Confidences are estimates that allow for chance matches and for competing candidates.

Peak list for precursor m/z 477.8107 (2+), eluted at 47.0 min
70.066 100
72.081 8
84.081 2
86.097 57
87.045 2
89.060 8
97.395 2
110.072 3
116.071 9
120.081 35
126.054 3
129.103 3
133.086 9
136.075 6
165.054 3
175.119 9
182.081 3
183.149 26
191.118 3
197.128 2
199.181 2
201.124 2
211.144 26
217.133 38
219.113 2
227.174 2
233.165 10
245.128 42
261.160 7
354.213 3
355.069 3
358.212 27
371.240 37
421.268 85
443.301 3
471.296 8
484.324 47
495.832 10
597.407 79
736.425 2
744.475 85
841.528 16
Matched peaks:
imm P 70.066
imm V 72.081
imm L/I 86.097
imm F 120.081
y1 175.119
a2 183.149
internal PV 197.128
internal IL-CO 199.181
b2 211.144
internal PF-CO 217.133
internal IL 227.174
internal FI-CO 233.165
internal PF 245.128
internal FI 261.160
y3-NH3 354.213
b3 358.212
y3 371.240
y7++ 421.268
a4 443.301
b4 471.296
y4 484.324
y5 597.407
y6 744.475
y7 841.528
Assignment: LPFILPVR - 99%
Mods: none
Chemical formula: C48H79N11O9
Precursor error: +0.7 ppm
Matched intensity: 91%
Protein match: GST N-terminal domain-containing protein (NEZAVI_LOCUS8335, A0A9P0MQ15)
Location: 166-173
Organism: Nezara viridula

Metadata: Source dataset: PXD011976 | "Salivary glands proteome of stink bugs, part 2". Sample origin: Nezara viridula. Sample details: material: salivary glands; sex and stage: mature female; extract: soluble protein extract, trypsin digest. The sample was digested using trypsin. Run on Q Exactive Plus.